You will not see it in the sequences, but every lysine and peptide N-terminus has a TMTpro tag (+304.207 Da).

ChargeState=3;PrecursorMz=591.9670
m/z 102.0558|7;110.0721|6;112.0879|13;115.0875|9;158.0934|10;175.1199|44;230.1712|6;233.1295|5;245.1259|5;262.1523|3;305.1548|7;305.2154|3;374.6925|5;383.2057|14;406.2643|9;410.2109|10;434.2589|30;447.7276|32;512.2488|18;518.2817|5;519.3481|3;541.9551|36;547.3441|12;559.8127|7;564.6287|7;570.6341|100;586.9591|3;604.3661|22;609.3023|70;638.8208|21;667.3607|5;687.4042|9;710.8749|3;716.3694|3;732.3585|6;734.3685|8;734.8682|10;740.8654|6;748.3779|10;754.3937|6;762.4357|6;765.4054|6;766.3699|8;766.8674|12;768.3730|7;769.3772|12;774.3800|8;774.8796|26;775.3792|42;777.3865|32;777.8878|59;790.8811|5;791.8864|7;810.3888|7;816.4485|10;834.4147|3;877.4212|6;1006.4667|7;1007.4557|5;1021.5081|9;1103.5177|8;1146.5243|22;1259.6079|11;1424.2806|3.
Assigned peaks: immonium E at 102.0558 | immonium R-NH3 at 112.0879 | y1-NH3 at 158.0934 | y1 at 175.1199 | y2-NH3 at 245.1259 | y2 at 262.1523 | y5++ at 305.1548 | whole tag at 305.2154 | y6-NH3++ at 374.6925 | y6++ at 383.2057 | a1 at 406.2643 | b1 at 434.2589 | y7++ at 447.7276 | y4 at 512.2488 | a2 at 519.3481 | b2 at 547.3441 | parent-CH4SO+++ at 570.6341 | b3 at 604.3661 | y5 at 609.3023 | b4-CH4SO at 687.4042 | y6-NH3 at 748.3779 | y6 at 765.4054 | b5-CH4SO at 816.4485 | y7-NH3 at 877.4212 | y8-NH3 at 1006.4667
Potential peptides:
* ELGM[+15.9949]EERPYSSR: 0.99
Formula: C68[13C]7H121N19[15N]2O26S; Calculated monoisotopic mass: 1772.8688 Da; Precursor error: +5.8 ppm; Bond coverage: 9 of 11; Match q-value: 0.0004; Protein's organism: Mus musculus; Observed mass: 1772.879 Da; Order taken from the database: M4-E5, Y9-S10

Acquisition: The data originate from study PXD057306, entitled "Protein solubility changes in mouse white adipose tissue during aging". The origin of the sample is Mus musculus. Recorded for this sample: run type: fraction series; material: white adipose tissue; fraction: basic pH reverse phase fraction 12. Protein cleavage by trypsin. The peptide ions were fragmented by HCD; the mass spectrometer was Q Exactive HF.